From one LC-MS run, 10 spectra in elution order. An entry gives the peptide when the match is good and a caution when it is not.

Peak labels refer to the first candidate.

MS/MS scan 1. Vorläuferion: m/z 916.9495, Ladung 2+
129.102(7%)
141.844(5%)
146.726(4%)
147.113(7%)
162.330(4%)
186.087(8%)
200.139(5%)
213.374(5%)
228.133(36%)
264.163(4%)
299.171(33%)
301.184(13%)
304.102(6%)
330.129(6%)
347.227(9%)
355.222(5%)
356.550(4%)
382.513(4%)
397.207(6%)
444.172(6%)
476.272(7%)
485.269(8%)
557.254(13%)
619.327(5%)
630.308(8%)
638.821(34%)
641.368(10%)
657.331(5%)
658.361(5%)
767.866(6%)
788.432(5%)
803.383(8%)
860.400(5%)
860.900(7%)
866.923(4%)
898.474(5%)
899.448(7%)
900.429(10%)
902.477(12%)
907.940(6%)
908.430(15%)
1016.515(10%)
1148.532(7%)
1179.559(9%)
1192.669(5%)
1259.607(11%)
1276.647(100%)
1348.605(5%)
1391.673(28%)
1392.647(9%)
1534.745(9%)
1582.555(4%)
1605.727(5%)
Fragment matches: y1 (147.113), y3 (301.184), y5 (485.269), y6 (641.368), y7 (788.432), y8 (902.477), y9 (1016.515), y11 (1276.647), y11^2 (638.821), y12 (1391.673), y13 (1534.745), y13^2 (767.866), y14 (1605.727), y14^2 (803.383), y15^2 (860.400), b2 (228.133), b3 (299.171), b5 (557.254), b11 (1348.605), y1-H2O (129.102), y11-NH3 (1259.607), y11-NH3^2 (630.308), a2 (200.139), prec-H2O^2 (907.940), prec-NH3^2 (908.430), NA internal (186.087), AE(+14.02)D internal (330.129), NAE(+14.02)D internal (444.172), y15^2 iso1 (860.900)
Match: INAE(+14.02)DPYNNFRPSPGK, high, 90%

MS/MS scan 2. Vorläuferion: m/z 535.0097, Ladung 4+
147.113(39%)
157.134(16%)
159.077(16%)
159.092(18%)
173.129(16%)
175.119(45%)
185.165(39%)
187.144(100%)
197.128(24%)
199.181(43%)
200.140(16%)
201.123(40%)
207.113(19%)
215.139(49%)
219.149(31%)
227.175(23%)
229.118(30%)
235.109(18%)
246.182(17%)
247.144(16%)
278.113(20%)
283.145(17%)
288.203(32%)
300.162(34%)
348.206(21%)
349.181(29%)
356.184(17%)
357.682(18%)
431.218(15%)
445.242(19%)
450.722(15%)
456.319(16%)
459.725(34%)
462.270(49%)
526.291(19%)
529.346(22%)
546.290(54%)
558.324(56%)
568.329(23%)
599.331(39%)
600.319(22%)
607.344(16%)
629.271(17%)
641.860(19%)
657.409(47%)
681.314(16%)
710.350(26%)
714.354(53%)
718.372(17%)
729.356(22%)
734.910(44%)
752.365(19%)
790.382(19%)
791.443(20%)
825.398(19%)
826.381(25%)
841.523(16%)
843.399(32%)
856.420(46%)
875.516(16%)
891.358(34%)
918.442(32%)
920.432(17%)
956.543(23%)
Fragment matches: y1 (175.119), y3 (349.181), y4 (462.270), y5 (599.331), y5^2 (300.162), y6 (714.354), y6^2 (357.682), y7^2 (431.218), y8 (918.442), y8^2 (459.725), y14^2 (826.381), b2 (215.139), b5 (600.319), b6 (729.356), b7 (843.399), y4-NH3 (445.242), y8-H2O^2 (450.722), b2-H2O (197.128), b7-H2O (825.398), a2 (187.144)
Match: TINRDENFDIGFN(+0.98)HLSSR selected as M+1, high, 90%

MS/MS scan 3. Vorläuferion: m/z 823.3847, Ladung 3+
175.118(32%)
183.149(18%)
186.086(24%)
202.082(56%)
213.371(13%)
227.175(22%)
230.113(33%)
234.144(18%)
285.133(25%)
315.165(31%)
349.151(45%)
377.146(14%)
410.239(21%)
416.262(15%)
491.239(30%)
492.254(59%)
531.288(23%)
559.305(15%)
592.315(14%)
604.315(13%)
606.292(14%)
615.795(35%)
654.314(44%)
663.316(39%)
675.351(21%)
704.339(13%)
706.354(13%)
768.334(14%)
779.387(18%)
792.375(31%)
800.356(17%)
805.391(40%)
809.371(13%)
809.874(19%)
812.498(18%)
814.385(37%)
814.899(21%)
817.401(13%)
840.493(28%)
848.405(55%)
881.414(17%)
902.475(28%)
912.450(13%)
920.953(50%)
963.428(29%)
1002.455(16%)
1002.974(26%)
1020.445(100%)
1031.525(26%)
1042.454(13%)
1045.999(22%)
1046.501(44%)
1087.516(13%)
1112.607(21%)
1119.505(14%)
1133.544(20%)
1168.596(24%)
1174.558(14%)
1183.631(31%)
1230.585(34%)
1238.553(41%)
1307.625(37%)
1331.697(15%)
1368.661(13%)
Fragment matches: y1 (175.118), y4 (491.239), y5 (604.315), y6 (675.351), y8 (902.475), y9 (1031.525), y10 (1168.596), y12 (1368.661), y14^2 (792.375), y17^2 (920.953), y19^2 (1045.999), y20^2 (1119.505), b3 (230.113), b4 (377.146), y17-NH3^2 (912.450), y20-CH4SO^2 (1087.516), y22-H2O^2 (1174.558), a4 (349.151), y19^2 iso1 (1046.501)
Match: TGAM(+15.99)SYGSISQEAHENLAIAMNR selected as M+1, very high, 99%

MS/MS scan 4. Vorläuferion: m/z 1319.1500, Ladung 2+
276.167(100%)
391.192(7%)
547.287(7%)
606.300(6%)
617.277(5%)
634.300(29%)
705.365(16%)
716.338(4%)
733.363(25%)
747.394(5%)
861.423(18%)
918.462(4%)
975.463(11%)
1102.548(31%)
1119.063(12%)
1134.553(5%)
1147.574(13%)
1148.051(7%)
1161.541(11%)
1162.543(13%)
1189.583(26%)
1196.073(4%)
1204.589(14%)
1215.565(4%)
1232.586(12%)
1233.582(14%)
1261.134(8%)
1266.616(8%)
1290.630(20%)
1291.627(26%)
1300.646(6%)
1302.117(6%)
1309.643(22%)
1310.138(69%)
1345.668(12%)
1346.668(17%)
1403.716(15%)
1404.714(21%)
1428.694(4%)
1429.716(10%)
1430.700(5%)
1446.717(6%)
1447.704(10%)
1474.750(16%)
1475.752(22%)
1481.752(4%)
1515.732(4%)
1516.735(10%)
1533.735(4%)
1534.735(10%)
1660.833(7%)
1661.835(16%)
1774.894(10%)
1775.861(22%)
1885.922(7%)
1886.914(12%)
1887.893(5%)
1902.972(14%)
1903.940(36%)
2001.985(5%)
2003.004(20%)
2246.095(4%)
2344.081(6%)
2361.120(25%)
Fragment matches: y2 (276.167), y3 (391.192), y5 (547.287), y7 (747.394), y9 (918.462), y11 (1102.548), y12 (1189.583), y13 (1290.630), y14 (1403.716), y15 (1474.750), y16 (1660.833), y17 (1774.894), b6 (634.300), b7 (733.363), b8 (861.423), b9 (975.463), b10 (1161.541), b11 (1232.586), b12 (1345.668), b13 (1446.717), b14 (1533.735), b19 (2001.985), y18-NH3 (1885.922), b6-NH3 (617.277), b7-NH3 (716.338), b11-NH3 (1215.565), b13-H2O (1428.694), b14-H2O (1515.732), b14-NH3 (1516.735), a6 (606.300), a7 (705.365), a11 (1204.589), prec-NH3^2 (1309.643), b10 iso1 (1162.543), b11 iso1 (1233.582), y13 iso1 (1291.627), prec-NH3^2 iso1 (1310.138), b12 iso1 (1346.668), y14 iso1 (1404.714), y15 iso1 (1475.752), b14 iso1 (1534.735), y16 iso1 (1661.835), y18-NH3 iso1 (1886.914), b19 iso1 (2003.004)
Match: DINGPHVQNWALTSPSGNLSGVDTR selected as M+2, high, 90%; or DINGPHVQN(+0.98)WALTSPSGNLSGVDTR selected as M+1, very low, 5%
A deamidated peptide is hard to tell from a heavier isotope of the unmodified one.

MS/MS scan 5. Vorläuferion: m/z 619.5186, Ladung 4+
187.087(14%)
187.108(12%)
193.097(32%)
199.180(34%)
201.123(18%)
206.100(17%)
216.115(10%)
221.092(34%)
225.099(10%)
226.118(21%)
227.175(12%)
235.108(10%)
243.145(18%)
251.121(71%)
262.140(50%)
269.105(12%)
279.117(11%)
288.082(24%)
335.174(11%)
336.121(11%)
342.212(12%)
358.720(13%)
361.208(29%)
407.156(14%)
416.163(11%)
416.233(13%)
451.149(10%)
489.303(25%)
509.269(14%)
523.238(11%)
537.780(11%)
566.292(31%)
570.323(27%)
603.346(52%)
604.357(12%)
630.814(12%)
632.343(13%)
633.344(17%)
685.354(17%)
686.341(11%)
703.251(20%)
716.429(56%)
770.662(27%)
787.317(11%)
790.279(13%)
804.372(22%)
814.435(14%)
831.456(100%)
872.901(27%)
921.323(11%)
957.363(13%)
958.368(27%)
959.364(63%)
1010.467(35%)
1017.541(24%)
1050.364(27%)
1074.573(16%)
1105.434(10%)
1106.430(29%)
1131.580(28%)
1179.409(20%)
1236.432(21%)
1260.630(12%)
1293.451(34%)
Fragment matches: y2 (262.140), y3 (361.208), y4 (489.303), y5 (603.346), y6 (716.429), y6^2 (358.720), y7 (831.456), y7^2 (416.233), y8 (1017.541), y8^2 (509.269), y9^2 (537.780), y10 (1131.580), y10^2 (566.292), y11 (1260.630), y11^2 (630.814), y14^2 (804.372), y15^2 (872.901), y20^3 (770.662), b2 (221.092), b3 (336.121), b4 (451.149), y7-NH3 (814.435), a2 (193.097), HS internal (225.099), NK internal (243.145), FM-CO internal (251.121), MH internal (269.105), FM internal (279.117), GDD internal (288.082), NKV internal (342.212)
Match: YGDDFMHSMEEGGWDLNKVDK selected as M+2, very high, 99%

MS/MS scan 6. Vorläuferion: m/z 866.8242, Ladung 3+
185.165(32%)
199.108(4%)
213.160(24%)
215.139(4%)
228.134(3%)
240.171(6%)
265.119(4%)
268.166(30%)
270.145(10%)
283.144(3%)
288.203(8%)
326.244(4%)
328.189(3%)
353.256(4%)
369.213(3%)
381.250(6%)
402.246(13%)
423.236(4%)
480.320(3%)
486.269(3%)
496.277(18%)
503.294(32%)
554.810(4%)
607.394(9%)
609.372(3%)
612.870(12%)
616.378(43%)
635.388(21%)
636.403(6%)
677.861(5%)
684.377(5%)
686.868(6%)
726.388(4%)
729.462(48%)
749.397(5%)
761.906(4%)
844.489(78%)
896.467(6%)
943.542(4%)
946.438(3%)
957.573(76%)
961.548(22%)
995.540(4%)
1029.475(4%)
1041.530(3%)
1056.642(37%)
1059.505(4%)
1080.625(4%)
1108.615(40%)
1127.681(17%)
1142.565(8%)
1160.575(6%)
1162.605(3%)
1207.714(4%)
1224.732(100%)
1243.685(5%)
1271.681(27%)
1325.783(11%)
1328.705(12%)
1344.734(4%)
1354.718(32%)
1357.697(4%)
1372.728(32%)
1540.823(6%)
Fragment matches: y2 (288.203), y3 (402.246), y4 (503.294), y5 (616.378), y6 (729.462), y7 (844.489), y8 (957.573), y9 (1056.642), y10 (1127.681), y11 (1224.732), y11^2 (612.870), y12 (1325.783), b2 (213.160), b3 (326.244), b6 (635.388), b9 (961.548), b10 (1108.615), b10^2 (554.810), b11 (1271.681), b12 (1372.728), b12^2 (686.868), b14 (1540.823), y4-NH3 (486.269), y11-NH3 (1207.714), b5-H2O (480.320), b9-H2O (943.542), b12-H2O (1354.718), b12-H2O^2 (677.861), b13-H2O^2 (726.388), b14-H2O^2 (761.906), a2 (185.165), a6 (607.394), a10 (1080.625), a11 (1243.685), a12 (1344.734), PT internal (199.108), LT internal (215.139), NL internal (228.134), YT internal (265.119), PAV internal (268.166), TPA internal (270.145), VLD internal (328.189), TPAV internal (369.213), PAVL internal (381.250), LTAH internal (423.236), PAVLD internal (496.277)
Match: IVLTAHPTQFYTPAVLDIITNLR selected as M+2, very high, 99%

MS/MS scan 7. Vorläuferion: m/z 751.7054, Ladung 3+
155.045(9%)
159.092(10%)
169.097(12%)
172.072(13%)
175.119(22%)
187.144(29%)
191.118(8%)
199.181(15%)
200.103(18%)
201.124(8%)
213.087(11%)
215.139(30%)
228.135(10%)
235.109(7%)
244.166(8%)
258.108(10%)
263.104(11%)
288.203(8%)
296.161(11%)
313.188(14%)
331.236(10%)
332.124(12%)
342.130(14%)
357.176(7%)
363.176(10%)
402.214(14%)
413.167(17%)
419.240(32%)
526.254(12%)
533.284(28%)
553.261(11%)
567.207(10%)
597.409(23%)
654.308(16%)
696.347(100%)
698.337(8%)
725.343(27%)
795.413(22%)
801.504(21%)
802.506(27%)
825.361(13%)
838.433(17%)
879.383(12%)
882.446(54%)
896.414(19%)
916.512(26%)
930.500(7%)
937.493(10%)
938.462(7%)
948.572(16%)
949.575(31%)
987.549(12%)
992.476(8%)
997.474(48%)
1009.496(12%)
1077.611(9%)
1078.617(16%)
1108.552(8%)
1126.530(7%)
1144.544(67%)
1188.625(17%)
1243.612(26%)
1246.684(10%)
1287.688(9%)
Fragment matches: y1 (175.119), y3 (419.240), y4 (533.284), y5 (696.347), y6 (795.413), y7 (882.446), y8 (997.474), y9 (1144.544), y10 (1243.612), b2 (172.072), b9 (896.414), b10 (1009.496), y3-NH3 (402.214), y9-H2O (1126.530), b2-NH3 (155.045), b6-NH3 (567.207), b9-NH3 (879.383), QA internal (200.103), PD internal (213.087), FD-CO internal (235.109), FD internal (263.104), ALQ internal (313.188), PDE internal (342.130), PDEA internal (413.167), PDEAL internal (526.254), PDEALQ internal (654.308)
Match: GNPDEALQALVFDSVYNPFR selected as M+1, very high, 99%

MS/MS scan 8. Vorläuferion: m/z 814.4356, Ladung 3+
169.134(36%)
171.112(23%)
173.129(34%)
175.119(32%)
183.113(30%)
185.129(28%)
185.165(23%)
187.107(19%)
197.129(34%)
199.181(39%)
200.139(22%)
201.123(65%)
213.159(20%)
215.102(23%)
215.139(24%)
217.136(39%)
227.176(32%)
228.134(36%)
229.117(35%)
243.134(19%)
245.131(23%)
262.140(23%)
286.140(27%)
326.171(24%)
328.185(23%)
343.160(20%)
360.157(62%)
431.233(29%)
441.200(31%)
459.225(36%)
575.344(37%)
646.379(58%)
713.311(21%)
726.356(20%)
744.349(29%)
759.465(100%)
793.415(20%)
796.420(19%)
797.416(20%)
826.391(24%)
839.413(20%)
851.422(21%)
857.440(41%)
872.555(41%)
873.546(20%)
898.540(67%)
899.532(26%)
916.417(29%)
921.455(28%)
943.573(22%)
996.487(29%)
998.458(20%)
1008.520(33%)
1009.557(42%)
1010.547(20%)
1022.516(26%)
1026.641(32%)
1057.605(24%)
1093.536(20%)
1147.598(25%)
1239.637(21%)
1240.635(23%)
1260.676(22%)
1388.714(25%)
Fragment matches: y2 (262.140), y5 (575.344), y6 (646.379), y7 (759.465), y8 (872.555), y9 (943.573), y10 (1057.605), y13 (1388.714), b2 (245.131), b3 (360.157), b4 (459.225), b7 (744.349), b8 (857.440), b7-H2O (726.356), a2 (217.136), a4 (431.233), LGD internal (286.140), DLP internal (326.171), LDV internal (328.185), PVEN(+0.98) internal (441.200)
Match: MLDVLGDLPVEN(+0.98)SNAILASLIDK, moderate, 65%; or MLDVLGDLPVENSNAILASLIDK selected as M+1, very low, 15%; or MLDVLGDLPVENSN(+0.98)AILASLIDK, very low, 10%

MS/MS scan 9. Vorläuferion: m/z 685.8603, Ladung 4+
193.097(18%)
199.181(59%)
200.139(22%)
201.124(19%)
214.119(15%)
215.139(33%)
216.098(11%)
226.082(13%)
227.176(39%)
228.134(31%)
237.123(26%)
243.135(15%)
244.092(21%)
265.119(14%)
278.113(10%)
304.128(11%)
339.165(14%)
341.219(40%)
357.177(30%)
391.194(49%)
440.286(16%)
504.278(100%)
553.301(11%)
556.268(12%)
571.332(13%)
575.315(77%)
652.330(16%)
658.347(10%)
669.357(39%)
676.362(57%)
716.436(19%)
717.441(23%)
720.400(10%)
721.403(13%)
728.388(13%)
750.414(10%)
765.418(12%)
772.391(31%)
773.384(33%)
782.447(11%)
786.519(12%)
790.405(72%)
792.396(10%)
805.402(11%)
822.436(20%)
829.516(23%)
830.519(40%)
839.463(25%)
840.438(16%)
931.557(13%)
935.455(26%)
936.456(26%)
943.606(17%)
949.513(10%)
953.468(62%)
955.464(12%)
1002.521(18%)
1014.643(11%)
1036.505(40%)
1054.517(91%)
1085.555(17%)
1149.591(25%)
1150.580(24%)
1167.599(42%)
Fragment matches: y3 (391.194), y4 (504.278), y5 (575.315), y6 (676.362), y7 (790.405), y8 (953.468), y9 (1054.517), y10 (1167.599), y20^2 (1150.580), b2 (227.176), b3 (341.219), b4 (440.286), b6 (669.357), b7 (782.447), b8 (839.463), b9 (1002.521), y6-H2O (658.347), y7-H2O (772.391), y7-NH3 (773.384), y8-H2O (935.455), y9-H2O (1036.505), y10-H2O (1149.591), b6-NH3 (652.330), b7-NH3 (765.418), b8-NH3 (822.436), b10-H2O (1085.555), a2 (199.181), LN-CO internal (200.139), NV internal (214.119), TL internal (215.139), NT internal (216.098), EN-H2O internal (226.082), LN internal (228.134), YT-CO internal (237.123), LE internal (243.135), EN internal (244.092), YT internal (265.119), YN internal (278.113), LEN-H2O internal (339.165), LEN internal (357.177), y8-H2O iso1 (936.456)
Match: ILNVNDLGYTLENLLTYNTALTDR selected as M+1, high, 95%; or ILNVNDLGYTLEN(+0.98)LLTYNTALTDR, very low, 5%
A deamidated peptide is hard to tell from a heavier isotope of the unmodified one.

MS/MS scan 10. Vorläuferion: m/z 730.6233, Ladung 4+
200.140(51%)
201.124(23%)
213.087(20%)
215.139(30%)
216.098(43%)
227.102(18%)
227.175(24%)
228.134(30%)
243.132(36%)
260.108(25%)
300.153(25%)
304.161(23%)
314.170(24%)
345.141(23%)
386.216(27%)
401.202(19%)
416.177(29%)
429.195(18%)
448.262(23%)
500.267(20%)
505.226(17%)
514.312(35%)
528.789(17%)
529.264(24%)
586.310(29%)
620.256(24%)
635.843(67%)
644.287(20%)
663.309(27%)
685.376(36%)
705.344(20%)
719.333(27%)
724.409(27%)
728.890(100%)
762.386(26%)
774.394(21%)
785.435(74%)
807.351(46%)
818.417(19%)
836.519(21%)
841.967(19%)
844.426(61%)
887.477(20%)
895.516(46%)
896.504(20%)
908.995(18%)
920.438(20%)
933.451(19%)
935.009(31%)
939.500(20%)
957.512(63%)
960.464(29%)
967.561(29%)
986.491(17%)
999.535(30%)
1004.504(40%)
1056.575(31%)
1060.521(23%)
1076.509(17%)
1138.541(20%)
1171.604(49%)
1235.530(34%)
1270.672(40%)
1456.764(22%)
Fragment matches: y4 (386.216), y5 (514.312), y8 (844.426), y9 (957.512), y10 (1056.575), y10^2 (528.789), y11 (1171.604), y11^2 (586.310), y12 (1270.672), y12^2 (635.843), y13^2 (685.376), y14 (1456.764), y14^2 (728.890), y15^2 (785.435), y16^2 (841.967), y18^2 (935.009), y19^2 (999.535), b2 (216.098), b3 (345.141), b4 (416.177), b5 (529.264), b6 (644.287), b7 (807.351), b8 (920.438), b11 (1235.530), y9-H2O (939.500), IN-CO internal (200.140), LS internal (201.124), IE-CO internal (215.139), LL internal (227.175), IN internal (228.134), IE internal (243.132), AID internal (300.153), EAI internal (314.170), SVVD internal (401.202), EAID internal (429.195)
Match: SQEAIDYIEGELLSVVDVINTDKGPGR selected as M+2, very high, 99%

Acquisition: This sample is of Maribacter sp. MAR_2009_72 origin. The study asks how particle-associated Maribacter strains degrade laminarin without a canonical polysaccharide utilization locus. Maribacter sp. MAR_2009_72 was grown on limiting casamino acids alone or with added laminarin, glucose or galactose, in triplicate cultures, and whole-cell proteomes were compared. Sample details: strain: MAR_2009_72 (DSM 29384); material: cells; medium: HaHa_100V with 0.3 g/L casamino acids; treatment: galactose; dose: 2 g/L; time: harvest at OD600 0.25. Proteins were proteolysed with trypsin. The peptide ions were fragmented by HCD; the mass spectrometer was Q Exactive HF.